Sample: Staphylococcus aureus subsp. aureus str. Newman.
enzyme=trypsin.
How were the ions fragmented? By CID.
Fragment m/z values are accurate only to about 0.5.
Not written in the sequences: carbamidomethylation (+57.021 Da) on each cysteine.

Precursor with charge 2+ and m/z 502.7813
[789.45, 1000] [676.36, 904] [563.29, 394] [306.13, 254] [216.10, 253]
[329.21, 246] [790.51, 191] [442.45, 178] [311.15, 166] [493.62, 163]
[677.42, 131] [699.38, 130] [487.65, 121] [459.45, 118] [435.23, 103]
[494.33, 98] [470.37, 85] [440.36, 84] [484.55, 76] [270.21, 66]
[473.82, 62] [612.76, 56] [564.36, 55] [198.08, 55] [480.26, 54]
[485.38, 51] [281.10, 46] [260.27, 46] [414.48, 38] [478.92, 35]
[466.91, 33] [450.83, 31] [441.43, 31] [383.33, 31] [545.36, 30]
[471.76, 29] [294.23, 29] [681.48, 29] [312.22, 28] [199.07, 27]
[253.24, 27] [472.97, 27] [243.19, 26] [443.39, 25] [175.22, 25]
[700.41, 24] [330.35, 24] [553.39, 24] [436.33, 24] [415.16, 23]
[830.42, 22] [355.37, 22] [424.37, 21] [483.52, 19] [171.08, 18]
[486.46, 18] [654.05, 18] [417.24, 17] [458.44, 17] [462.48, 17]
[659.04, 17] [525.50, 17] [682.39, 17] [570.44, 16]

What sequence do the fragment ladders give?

The precursor has m/z 502.7813 and charge 2+, which gives a neutral mass of 1003.548 Da.

y ions read from the C-terminal end; the starting point is water plus a proton (19.018):
y1 175.22: +156.20 = R
y2 306.13: +130.91 = M
y3 435.23: +129.10 = E
y4 563.29: +128.06 = K/Q
y5 676.36: +113.07 = L/I
y6 789.45: +113.09 = L/I
Last y ion to whole peptide (MH+): 215.11 = a gap (could be K/Q + S, or N + T, in either order)

The b series goes from the N-terminus, and its starting value is a proton (1.007):
b2 216.10: +215.09 = a gap (could be K/Q + S, or N + T, in either order)
b3 329.21: +113.11 = L/I
b4 442.45: +113.24 = L/I
b6 699.38: +256.93 = a gap (could be A + W, or C(+57.02) + P, or E + K/Q, or R + T, in either order)
b7 830.42: +131.04 = M
What remains between the final b ion and the whole peptide (MH+, less water)? 156.12 = R

What the steps support is <215.09>LL(K/Q)EMR; they leave the rest open. I and L are not distinguished.

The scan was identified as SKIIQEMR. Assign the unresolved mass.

- SK: calculated 215.127, observed 215.09
Peptide mass: 1003.548 Da (calculated).

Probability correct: 99%
Annotation:
- y(1), 175.22
- y(2), 306.13
- y(3), 435.23
- y(4), 563.29
- y(5), 676.36
- y(6), 789.45
- y(7)²⁺, 459.45
- b(2), 216.10
- b(3), 329.21
- b(4), 442.45
- b(6), 699.38
- b(7), 830.42
- b(2)-H2O, 198.08
- b(3)-H2O, 311.15
- b(4)-H2O, 424.37
- b(5)-NH3, 553.39
- b(6)-H2O, 681.48
- parent-H2O²⁺, 493.62
- y(3) M+1, 436.33
- b(4) M+1, 443.39
- y(4) M+1, 564.36
- y(5) M+1, 677.42
- b(6) M+1, 700.41
- y(6) M+1, 790.51